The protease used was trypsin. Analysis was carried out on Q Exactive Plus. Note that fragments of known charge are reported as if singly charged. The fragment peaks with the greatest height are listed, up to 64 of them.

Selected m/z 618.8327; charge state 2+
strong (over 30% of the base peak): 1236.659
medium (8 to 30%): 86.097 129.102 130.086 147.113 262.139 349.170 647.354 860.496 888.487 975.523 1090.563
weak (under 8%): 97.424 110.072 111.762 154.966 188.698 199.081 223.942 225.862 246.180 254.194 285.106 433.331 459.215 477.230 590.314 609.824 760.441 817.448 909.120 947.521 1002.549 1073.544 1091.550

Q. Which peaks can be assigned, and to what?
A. 147.11 = y1 +K, 262.14 = y2 +D, 349.17 = y3 +S, 477.23 = y5 +GA, 590.31 = y6 +L, 647.35 = b5, 760.44 = b6 +L, 817.45 = b7 +G, 888.49 = b8 +A, 975.52 = b9 +S, 1090.56 = b10 +D, 129.10 = y1-H2O, 130.09 = y1-NH3, 459.22 = y5-H2O, 1073.54 = b10-NH3, 860.50 = a8, 609.82 = prec-H2O²⁺, 1236.66 = prec, 86.10 = imm L/I

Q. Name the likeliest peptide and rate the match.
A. RFTIELGASDK
Est. probability: 0.99